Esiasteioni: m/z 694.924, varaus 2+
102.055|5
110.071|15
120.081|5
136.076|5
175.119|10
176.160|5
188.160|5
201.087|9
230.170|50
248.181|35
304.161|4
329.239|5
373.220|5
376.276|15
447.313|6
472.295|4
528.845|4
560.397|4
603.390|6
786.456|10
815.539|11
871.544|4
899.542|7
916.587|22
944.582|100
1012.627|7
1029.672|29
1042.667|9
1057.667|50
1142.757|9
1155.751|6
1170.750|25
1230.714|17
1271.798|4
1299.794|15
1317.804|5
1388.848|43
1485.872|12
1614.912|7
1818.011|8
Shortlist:
1) [+229.1629]-VK[+229.1629]EEIIEA (prob. 98%)
PTMs: a TMT 6/10/11-plex tag on the N-terminus and a TMT 6/10/11-plex tag on K2
Elemental formula: C57[13C]8H111N11[15N]2O19
Theoretical neutral mass: 1387.8328 Da
Explained intensity: 63%
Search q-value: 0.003
Source protein: Vasodilator-stimulated phosphoprotein (VASP, P50552)
Location: 362-369
Protein's organism: Homo sapiens
Neutral mass: 1387.833 Da
Peptide ends: one end was not made by the enzyme
Annotation:
102.055|5 immonium E
110.071|15 ?
120.081|5 ?
136.076|5 ?
175.119|10 ?
176.160|5 ?
188.160|5 ?
201.087|9 y2-H2O
230.170|50 intact tag
248.181|35 ?
304.161|4 ?
329.239|5 b1
373.220|5 ?
376.276|15 ?
447.313|6 ?
472.295|4 ?
528.845|4 ?
560.397|4 ?
603.390|6 ?
786.456|10 ?
815.539|11 b3
871.544|4 ?
899.542|7 ?
916.587|22 a4
944.582|100 b4
1012.627|7 ?
1029.672|29 a5
1042.667|9 ?
1057.667|50 b5
1142.757|9 a6
1155.751|6 ?
1170.750|25 b6
1230.714|17 ?
1271.798|4 a7
1299.794|15 b7
1317.804|5 ?
1388.848|43 parent
1485.872|12 ?
1614.912|7 ?
1818.011|8 ?

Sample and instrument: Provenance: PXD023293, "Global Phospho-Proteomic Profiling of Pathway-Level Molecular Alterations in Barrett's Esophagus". Species of origin: Homo sapiens. Experimental condition: material: esophageal biopsy; multiplexed: Barrett's esophagus, paired adjacent normal and non-Barrett's control biopsies. The protease used was trypsin. Spectra were acquired on Q Exactive HF-X. Fragment m/z values are singly charged equivalents where a charge could be assigned, and as recorded otherwise.